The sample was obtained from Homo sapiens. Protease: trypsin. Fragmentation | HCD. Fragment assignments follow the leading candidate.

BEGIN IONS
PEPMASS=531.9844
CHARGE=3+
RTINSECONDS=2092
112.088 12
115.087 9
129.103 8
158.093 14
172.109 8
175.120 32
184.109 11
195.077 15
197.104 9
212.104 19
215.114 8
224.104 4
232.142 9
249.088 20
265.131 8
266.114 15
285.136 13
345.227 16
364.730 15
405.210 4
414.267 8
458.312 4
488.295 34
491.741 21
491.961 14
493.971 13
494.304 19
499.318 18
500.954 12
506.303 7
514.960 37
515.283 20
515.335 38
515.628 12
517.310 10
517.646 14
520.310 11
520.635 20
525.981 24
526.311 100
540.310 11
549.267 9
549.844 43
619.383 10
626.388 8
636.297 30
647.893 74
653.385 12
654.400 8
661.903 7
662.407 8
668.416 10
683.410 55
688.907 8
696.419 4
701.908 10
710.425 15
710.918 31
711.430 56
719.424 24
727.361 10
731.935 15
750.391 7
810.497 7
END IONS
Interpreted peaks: imm. R-NH3 at 112.088 | y1-NH3 at 158.093 | y1 at 175.120 | a2 at 184.109 | b2-NH3 at 195.077 | b2 at 212.104 | y2-NH3 at 215.114 | y2 at 232.142 | b3-H2O at 265.131 | b3-NH3 at 266.114 | y3 at 345.227 | y7(2+) at 364.730 | y8(2+) at 414.267 | y4 at 458.312 | y15(3+) at 493.971 | y15(3+)+i at 494.304 | y10(2+) at 499.318 | y5 at 515.335 | parent-H2O(3+) at 525.981 | parent-NH3(3+) at 526.311 | b11(2+) at 540.310 | y11(2+) at 549.844 | y12-NH3(2+) at 619.383 | y13-NH3(2+) at 647.893 | y14-NH3(2+) at 683.410 | b15-NH3(2+) at 701.908 | y7-NH3 at 711.430 | y15-NH3(2+) at 731.935 | b8-NH3 at 750.391 | y8-NH3 at 810.497
Possible sequences:
1. NPAGRTGLVGRGLLGR - high
Mods: none | Chemical formula: C67H120N26O19 | Intensity explained: 59% | Bonds covered: 11 of 15 | Taxon: Homo sapiens | Residues whose order the peaks leave open: A3-R5, G7-L8, G10-R11
Probable co-eluting peptide: FHLNTNVMSGSNGSK (3+, m/z 531.59): b2 at 285.136 | y4 at 405.210 | y6 at 549.267 | y7 at 636.297 | b6 at 727.361